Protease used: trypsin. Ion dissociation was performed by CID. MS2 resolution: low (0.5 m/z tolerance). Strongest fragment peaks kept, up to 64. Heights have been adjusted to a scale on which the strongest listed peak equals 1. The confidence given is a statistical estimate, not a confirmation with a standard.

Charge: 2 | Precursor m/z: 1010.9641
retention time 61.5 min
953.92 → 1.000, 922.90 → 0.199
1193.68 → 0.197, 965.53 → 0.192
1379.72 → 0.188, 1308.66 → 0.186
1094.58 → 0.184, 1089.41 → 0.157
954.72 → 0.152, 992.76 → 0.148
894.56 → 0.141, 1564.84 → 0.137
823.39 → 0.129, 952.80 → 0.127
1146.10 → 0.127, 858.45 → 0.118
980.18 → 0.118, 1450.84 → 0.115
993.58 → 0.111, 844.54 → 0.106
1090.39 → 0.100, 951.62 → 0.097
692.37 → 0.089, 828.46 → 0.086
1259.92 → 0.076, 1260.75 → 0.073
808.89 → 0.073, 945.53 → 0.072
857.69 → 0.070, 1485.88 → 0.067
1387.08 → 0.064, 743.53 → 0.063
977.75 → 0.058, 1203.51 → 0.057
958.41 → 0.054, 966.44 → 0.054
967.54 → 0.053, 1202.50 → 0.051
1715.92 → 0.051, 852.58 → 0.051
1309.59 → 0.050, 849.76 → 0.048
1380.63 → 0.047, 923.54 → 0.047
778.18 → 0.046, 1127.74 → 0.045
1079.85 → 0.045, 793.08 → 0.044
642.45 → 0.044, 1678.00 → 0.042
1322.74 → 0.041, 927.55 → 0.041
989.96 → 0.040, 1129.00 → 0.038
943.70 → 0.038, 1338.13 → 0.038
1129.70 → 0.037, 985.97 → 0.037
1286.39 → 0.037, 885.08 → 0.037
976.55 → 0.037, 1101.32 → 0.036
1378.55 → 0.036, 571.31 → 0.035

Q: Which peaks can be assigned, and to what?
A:
- y6, 692.37
- y7 +M, 823.39
- y8 +A, 894.56
- y9 +A, 965.53
- y10 +E, 1094.58
- y11 +V, 1193.68
- y12 +D, 1308.66
- y13 +A, 1379.72
- y14 +A, 1450.84
- y15 +N, 1564.84
- y16 +L, 1678.00
- y18++ +PD, 945.53
- b5, 571.31
- b6 +A, 642.45
- b8 +AD, 828.46
- b9 +V, 927.55
- b14, 1485.88
- b16 +MV, 1715.92
- b16++, 858.45
- b18++ +EG, 951.62
- y9 isotope, 966.44
- y12 isotope, 1309.59
- y13 isotope, 1380.63

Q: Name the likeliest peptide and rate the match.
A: MPDLNAADVEAAMRMVEGT
How sure: almost certain, 99%

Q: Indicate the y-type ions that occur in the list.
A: y6, y7, y8, y9, y10, y11, y12, y13, y14, y15, y16 and y18.

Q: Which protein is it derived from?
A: Large ribosomal subunit protein uL11 (rplK, Q06796), residues 113 to 131.